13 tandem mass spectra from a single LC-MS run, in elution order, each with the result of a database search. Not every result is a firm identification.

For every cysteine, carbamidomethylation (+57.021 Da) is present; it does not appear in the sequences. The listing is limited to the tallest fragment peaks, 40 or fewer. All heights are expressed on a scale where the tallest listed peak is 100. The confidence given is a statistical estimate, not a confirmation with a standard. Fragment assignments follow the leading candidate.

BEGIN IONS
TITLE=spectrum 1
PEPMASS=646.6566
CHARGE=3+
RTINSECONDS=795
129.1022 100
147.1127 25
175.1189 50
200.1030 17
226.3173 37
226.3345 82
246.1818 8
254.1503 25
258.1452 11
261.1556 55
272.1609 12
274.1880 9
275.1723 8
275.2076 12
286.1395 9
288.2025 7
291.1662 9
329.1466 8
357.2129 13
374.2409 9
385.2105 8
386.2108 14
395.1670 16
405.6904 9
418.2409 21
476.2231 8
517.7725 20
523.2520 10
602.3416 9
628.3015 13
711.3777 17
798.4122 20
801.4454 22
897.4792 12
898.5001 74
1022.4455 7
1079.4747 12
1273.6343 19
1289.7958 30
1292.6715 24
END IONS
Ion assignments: 147.1127 -> y1 +K, 275.2076 -> y2 +K, 801.4454 -> y8, 898.5001 -> y9 +P, 200.1030 -> b2 +AQ, 329.1466 -> b3 +E, 405.6904 -> b7²⁺, 129.1022 -> y1-H2O, 1022.4455 -> b9-H2O
Sequence: AQEKSEHTEPPAAADTKK
Estimated confidence: 90%

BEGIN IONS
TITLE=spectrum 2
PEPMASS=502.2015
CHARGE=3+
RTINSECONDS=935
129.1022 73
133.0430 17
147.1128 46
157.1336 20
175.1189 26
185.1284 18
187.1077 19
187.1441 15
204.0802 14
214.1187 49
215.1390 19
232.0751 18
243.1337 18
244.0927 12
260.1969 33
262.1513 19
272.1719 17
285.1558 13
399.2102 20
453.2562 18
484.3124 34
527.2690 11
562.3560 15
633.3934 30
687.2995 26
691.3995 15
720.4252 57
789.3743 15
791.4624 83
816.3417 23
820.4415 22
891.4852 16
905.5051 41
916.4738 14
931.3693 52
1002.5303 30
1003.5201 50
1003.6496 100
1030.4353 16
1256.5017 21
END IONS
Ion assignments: 175.1189 -> y1 +R, 262.1513 -> y2 +S, 399.2102 -> y3 +H, 527.2690 -> y4 +Q, 687.2995 -> y5 +C, 816.3417 -> y6 +E, 931.3693 -> y7 +D, 1030.4353 -> y8 +V, 232.0751 -> b2 +AC, 1256.5017 -> y10-NH3, 204.0802 -> a2, 133.0430 -> imm(C(cam))
Sequence: ACQDVDECQHSR
Estimated confidence: 99%
Probably co-isolated: VNASASSLKK, charge 2, m/z 502.79; its peaks: 147.1128 -> y1, 214.1187 -> b2, 285.1558 -> b3, 562.3560 -> y5, 633.3934 -> y6, 720.4252 -> y7, 791.4624 -> y8, 905.5051 -> y9

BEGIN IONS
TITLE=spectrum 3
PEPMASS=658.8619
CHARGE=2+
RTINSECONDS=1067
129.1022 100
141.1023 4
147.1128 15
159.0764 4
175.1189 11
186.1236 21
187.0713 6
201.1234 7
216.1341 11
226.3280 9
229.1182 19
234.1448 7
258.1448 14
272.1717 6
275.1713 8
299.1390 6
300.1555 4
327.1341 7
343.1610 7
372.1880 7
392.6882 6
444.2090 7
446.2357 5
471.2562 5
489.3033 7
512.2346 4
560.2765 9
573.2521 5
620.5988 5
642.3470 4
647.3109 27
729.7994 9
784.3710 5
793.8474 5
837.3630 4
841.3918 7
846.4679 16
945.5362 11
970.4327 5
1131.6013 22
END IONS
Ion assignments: 147.1128 -> y1 +K, 275.1713 -> y2 +Q, 489.3033 -> y4 +TI, 846.4679 -> y7 +TQQ, 945.5362 -> y8 +V, 1131.6013 -> y10 +GE, 186.1236 -> b2 +GK, 372.1880 -> b4 +GE, 471.2562 -> b5 +V, 129.1022 -> y1-H2O, 258.1448 -> y2-NH3
Sequence: GKGEVTQQTIQK
Estimated confidence: 99%
Probably co-isolated: IDASKNEEDEGHSNSSPR, charge 3, m/z 657.96; its peaks: 175.1189 -> y1, 229.1182 -> b2, 272.1717 -> y2, 300.1555 -> b3, 446.2357 -> y4, 560.2765 -> y5, 647.3109 -> y6, 784.3710 -> y7, 841.3918 -> y8, 970.4327 -> y9

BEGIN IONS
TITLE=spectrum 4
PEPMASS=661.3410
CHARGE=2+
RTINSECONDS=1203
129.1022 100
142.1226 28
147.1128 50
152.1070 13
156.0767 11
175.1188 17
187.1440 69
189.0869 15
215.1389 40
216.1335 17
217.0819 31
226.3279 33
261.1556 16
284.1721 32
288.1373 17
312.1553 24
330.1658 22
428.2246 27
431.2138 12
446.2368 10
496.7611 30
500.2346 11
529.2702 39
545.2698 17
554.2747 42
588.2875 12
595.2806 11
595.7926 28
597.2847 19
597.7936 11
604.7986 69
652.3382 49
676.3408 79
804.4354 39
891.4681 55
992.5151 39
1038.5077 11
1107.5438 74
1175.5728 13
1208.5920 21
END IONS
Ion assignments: 147.1128 -> y1 +K, 284.1721 -> y2 +H, 428.2246 -> y4 +GS, 529.2702 -> y5 +T, 676.3408 -> y6 +F, 804.4354 -> y7 +K, 891.4681 -> y8 +S, 446.2368 -> y8²⁺, 992.5151 -> y9 +T, 496.7611 -> y9²⁺, 1107.5438 -> y10 +D, 554.2747 -> y10²⁺, 1208.5920 -> y11 +T, 604.7986 -> y11²⁺, 215.1389 -> b2 +LT, 330.1658 -> b3 +D, 431.2138 -> b4 +T, 1038.5077 -> b10, 1175.5728 -> b11 +H, 588.2875 -> b11²⁺, 129.1022 -> y1-H2O, 545.2698 -> y10-H2O²⁺, 595.7926 -> y11-H2O²⁺, 312.1553 -> b3-H2O, 500.2346 -> b5-H2O, 187.1440 -> a2, 652.3382 -> p-H2O²⁺, 189.0869 -> internal TS, 216.1335 -> internal SK, 217.0819 -> internal TD
Sequence: LTDTSKFTGSHK
Estimated confidence: 99%

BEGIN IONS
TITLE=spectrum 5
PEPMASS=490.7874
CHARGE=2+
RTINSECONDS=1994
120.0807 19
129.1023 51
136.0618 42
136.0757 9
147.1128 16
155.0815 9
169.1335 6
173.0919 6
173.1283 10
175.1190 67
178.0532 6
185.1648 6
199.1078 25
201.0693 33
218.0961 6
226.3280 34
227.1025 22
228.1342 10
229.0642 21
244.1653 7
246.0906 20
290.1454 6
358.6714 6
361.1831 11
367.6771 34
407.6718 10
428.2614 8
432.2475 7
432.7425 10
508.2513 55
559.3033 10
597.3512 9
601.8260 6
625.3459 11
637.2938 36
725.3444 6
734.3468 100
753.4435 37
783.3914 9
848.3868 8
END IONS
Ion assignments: 147.1128 -> y1 +K, 597.3512 -> y4 +FFR, 753.4435 -> y6 +GV, 228.1342 -> b2 +VQ, 129.1023 -> y1-H2O, 432.7425 -> y7-NH3²⁺, 120.0807 -> imm(F)
Sequence: VQGVFFRK
Estimated confidence: 90%
Probably co-isolated: MNPEFADR, charge 2, m/z 490.22; its peaks: 175.1190 -> y1, 246.0906 -> b2, 290.1454 -> y2, 361.1831 -> y3, 508.2513 -> y4, 637.2938 -> y5, 734.3468 -> y6, 848.3868 -> y7

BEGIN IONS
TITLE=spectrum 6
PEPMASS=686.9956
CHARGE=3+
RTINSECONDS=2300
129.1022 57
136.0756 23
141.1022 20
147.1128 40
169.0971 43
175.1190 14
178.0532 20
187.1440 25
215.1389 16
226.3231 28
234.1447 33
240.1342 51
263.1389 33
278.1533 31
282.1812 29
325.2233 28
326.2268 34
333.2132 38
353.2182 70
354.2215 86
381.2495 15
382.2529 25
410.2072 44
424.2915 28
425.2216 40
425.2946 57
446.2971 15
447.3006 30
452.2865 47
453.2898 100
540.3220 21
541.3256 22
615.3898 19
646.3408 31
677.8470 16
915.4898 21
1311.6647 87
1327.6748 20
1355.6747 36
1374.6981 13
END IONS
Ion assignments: 147.1128 -> y1 +K, 646.3408 -> y6, 215.1389 -> b2 +LT, 129.1022 -> y1-H2O, 187.1440 -> a2
Sequence: LTNSQGDGEHFVQPSSEVK
Estimated confidence: 60%

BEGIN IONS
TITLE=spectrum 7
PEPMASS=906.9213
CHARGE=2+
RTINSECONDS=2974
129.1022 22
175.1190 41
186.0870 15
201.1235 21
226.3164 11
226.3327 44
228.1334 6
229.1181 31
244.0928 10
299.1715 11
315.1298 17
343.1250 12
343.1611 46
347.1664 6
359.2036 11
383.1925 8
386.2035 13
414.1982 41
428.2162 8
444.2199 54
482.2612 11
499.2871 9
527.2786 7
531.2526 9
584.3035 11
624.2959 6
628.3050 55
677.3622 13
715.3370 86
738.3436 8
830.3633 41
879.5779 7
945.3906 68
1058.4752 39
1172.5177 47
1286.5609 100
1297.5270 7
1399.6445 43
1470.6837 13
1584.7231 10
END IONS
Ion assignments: 175.1190 -> y1 +R, 347.1664 -> y3 +GD, 444.2199 -> y4 +P, 531.2526 -> y5 +S, 628.3050 -> y6 +P, 715.3370 -> y7 +S, 830.3633 -> y8 +D, 945.3906 -> y9 +D, 1058.4752 -> y10 +L, 1172.5177 -> y11 +N, 1286.5609 -> y12 +N, 1399.6445 -> y13 +L, 1470.6837 -> y14 +A, 1584.7231 -> y15 +N, 229.1181 -> b2 +VE, 343.1611 -> b3 +N, 414.1982 -> b4 +A, 527.2786 -> b5 +L, 624.2959 -> b6-NH3, 738.3436 -> b7-NH3, 201.1235 -> a2, 386.2035 -> a4, 499.2871 -> a5, 186.0870 -> internal NA, 228.1334 -> internal LN, 244.0928 -> internal EN, 299.1715 -> internal NAL, 315.1298 -> internal ENA, 428.2162 -> internal ENAL
Sequence: VENALNNLDDSPSPGDR
Estimated confidence: 99%

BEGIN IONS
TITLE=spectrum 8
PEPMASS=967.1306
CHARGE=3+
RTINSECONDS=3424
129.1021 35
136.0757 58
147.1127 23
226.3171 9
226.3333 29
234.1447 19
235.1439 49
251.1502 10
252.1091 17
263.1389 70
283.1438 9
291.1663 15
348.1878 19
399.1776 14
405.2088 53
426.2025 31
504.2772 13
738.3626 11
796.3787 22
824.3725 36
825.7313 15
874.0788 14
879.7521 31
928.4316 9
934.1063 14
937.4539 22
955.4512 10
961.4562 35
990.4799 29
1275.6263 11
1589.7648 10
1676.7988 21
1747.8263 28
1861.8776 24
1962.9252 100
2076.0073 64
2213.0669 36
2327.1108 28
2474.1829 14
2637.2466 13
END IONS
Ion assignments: 147.1127 -> y1 +K, 234.1447 -> y2 +S, 291.1663 -> y3 +G, 348.1878 -> y4 +G, 405.2088 -> y5 +G, 504.2772 -> y6 +V, 990.4799 -> y12, 1275.6263 -> y14 +ER, 1589.7648 -> y16 +QW, 1676.7988 -> y17 +S, 1747.8263 -> y18 +A, 1861.8776 -> y19 +N, 1962.9252 -> y20 +T, 2076.0073 -> y21 +I, 2213.0669 -> y22 +H, 2327.1108 -> y23 +N, 2474.1829 -> y24 +F, 2637.2466 -> y25 +Y, 879.7521 -> y25³⁺, 934.1063 -> y26³⁺ +Y, 263.1389 -> b2 +VY, 426.2025 -> b3 +Y, 824.3725 -> b6 +FNH, 937.4539 -> b7 +I, 955.4512 -> b15²⁺, 129.1021 -> y1-H2O, 235.1439 -> a2, 796.3787 -> a6, 961.4562 -> p-NH3³⁺, 251.1502 -> internal HI, 252.1091 -> internal NH, 399.1776 -> internal FNH, 136.0757 -> imm(Y)
Sequence: VYYFNHITNASQWERPSGGSTVGGGSK
Estimated confidence: 99%

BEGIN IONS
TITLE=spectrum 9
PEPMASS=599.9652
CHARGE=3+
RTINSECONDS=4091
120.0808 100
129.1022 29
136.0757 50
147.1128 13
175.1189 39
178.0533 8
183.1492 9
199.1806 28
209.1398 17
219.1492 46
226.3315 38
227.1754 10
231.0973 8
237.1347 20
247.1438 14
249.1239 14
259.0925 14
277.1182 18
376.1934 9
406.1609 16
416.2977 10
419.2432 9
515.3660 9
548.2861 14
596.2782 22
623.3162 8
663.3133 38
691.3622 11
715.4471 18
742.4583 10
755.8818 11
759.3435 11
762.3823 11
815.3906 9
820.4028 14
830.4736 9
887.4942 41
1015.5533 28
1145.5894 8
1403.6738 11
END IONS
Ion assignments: 175.1189 -> y1 +R, 416.2977 -> y3 +LK, 515.3660 -> y4 +V, 715.4471 -> y6 +AE, 830.4736 -> y7 +D, 887.4942 -> y8 +G, 1015.5533 -> y9 +Q, 247.1438 -> b2 +VF, 219.1492 -> a2, 231.0973 -> internal EE-CO, 249.1239 -> internal FE-CO, 259.0925 -> internal EE, 277.1182 -> internal FE, 406.1609 -> internal FEE, 120.0808 -> imm(F)
Sequence: VFEEFMQGDAEVLKR
Estimated confidence: 99%

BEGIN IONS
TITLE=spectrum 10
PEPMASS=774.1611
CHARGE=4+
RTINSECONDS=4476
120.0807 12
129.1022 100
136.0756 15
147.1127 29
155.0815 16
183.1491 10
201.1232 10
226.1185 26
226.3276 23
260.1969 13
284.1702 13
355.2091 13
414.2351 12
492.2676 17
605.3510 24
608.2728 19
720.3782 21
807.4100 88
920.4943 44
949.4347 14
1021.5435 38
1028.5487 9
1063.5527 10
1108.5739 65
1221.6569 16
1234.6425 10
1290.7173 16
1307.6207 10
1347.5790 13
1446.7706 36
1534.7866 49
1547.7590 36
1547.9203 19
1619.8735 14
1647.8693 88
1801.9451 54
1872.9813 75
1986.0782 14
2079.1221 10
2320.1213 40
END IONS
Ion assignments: 147.1127 -> y1 +K, 284.1702 -> y2 +H, 355.2091 -> y3 +A, 492.2676 -> y4 +H, 605.3510 -> y5 +L, 720.3782 -> y6 +D, 807.4100 -> y7 +S, 920.4943 -> y8 +L, 1021.5435 -> y9 +T, 1108.5739 -> y10 +S, 1221.6569 -> y11 +L, 1446.7706 -> y14 +PGA, 414.2351 -> b4, 1290.7173 -> b13, 1534.7866 -> b15 +ED, 1647.8693 -> b16 +L, 1801.9451 -> b18 +PG, 1872.9813 -> b19 +A, 1986.0782 -> b20 +L, 129.1022 -> y1-H2O, 1619.8735 -> a16, 155.0815 -> internal PG, 201.1232 -> internal LS, 226.1185 -> internal PGA
Sequence: KVADALAKAADHVEDLPGALSTLSDLHAHK
Estimated confidence: 99%

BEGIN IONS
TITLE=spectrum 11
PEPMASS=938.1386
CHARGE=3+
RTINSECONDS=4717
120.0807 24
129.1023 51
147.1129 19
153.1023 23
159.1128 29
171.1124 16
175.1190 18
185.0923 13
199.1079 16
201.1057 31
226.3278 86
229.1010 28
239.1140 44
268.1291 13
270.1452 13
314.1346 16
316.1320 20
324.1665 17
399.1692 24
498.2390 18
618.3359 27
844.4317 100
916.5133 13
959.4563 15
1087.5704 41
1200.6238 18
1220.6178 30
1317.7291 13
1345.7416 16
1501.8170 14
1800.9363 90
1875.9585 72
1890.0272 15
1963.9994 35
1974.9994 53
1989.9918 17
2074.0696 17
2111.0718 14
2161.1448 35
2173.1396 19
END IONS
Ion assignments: 147.1129 -> y1 +K, 916.5133 -> y9, 1345.7416 -> y13, 1501.8170 -> y15 +GV, 1800.9363 -> y18 +PSD, 1963.9994 -> y19 +Y, 2111.0718 -> y20 +F, 129.1023 -> y1-H2O, 159.1128 -> a2, 316.1320 -> internal PMS, 120.0807 -> imm(F)
Sequence: SVPMSTVFYPSDGVATEKAVELAANTK
Estimated confidence: 90%

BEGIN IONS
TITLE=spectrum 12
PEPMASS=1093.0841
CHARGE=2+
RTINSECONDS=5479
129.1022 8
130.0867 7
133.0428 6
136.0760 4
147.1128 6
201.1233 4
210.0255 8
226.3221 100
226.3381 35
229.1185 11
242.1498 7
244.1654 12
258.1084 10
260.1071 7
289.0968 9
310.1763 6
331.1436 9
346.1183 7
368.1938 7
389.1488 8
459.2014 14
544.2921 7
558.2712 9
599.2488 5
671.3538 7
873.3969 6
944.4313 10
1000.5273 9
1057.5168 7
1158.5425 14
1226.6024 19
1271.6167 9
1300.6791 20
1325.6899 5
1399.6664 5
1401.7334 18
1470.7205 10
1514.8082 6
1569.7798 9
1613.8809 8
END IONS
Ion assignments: 147.1128 -> y1 +K, 244.1654 -> y2 +P, 1300.6791 -> y12, 1401.7334 -> y13 +T, 1514.8082 -> y14 +L, 1613.8809 -> y15 +V, 331.1436 -> b3 +LGC, 459.2014 -> b4 +Q, 671.3538 -> b6 +IV, 129.1022 -> y1-H2O, 130.0867 -> y1-NH3, 258.1084 -> internal EGA, 346.1183 -> internal GCQ, 133.0428 -> imm(C(cam))
Sequence: LGCQIVLTPELEGAEFALPK
Estimated confidence: 90%
Probably co-isolated: EVMQEVAQLSQFDEELYK, charge 2, m/z 1093.52; its peaks: 229.1185 -> b2, 310.1763 -> y2, 1271.6167 -> y10, 1399.6664 -> y11, 1470.7205 -> y12, 1569.7798 -> y13

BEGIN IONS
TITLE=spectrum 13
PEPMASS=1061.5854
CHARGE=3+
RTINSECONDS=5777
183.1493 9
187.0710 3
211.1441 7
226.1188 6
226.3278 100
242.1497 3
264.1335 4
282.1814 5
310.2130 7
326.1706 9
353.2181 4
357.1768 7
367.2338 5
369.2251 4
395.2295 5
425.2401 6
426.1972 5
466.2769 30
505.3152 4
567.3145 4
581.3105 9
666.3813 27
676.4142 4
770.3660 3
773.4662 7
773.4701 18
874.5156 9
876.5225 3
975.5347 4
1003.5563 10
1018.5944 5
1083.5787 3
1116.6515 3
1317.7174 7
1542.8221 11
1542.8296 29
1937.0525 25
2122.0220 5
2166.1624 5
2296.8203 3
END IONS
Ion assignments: 369.2251 -> y3 +PPR, 466.2769 -> y4 +P, 676.4142 -> y6 +PL, 773.4662 -> y7 +P, 874.5156 -> y8 +T, 1003.5563 -> y9 +E, 1116.6515 -> y10 +L, 1317.7174 -> y12 +SN, 1542.8296 -> y14 +PQ, 1937.0525 -> y18, 242.1497 -> b2 +LQ, 357.1768 -> b3 +D, 567.3145 -> b5 +PL, 666.3813 -> b6 +V, 876.5225 -> b8 +PI, 1018.5944 -> b10 +AA, 183.1493 -> internal PL-CO, 211.1441 -> internal PL, 226.1188 -> internal PQ, 282.1814 -> internal PIA, 310.2130 -> internal PLV, 326.1706 -> internal DPL, 353.2181 -> internal PIAA, 395.2295 -> internal PPSI, 425.2401 -> internal DPLV, 581.3105 -> internal PIAAPM
Sequence: LQDPLVPIAAPMPPSIPQSNLETPPLPPPR
Estimated confidence: 99%

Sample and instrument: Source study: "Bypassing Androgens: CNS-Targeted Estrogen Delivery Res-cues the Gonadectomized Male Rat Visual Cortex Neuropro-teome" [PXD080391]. Material from Rattus norvegicus was analysed. The study asks how androgen deprivation by orchiectomy changes the visual cortex proteome of male Brown Norway rats. It also tests whether brain-targeted estradiol delivery from DHED prodrug eye drops reverses these changes. The discovery comparison is intact (naive) versus orchiectomized rats, n=5 each; a second set compares orchiectomized rats given DHED or vehicle eye drops for 21 days. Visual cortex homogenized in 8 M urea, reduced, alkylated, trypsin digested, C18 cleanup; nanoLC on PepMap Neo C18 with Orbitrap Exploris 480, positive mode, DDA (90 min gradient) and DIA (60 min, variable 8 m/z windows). Experimental condition: strain: Brown Norway; material: visual cortex. enzyme=trypsin. Source instrument: Orbitrap Exploris 480.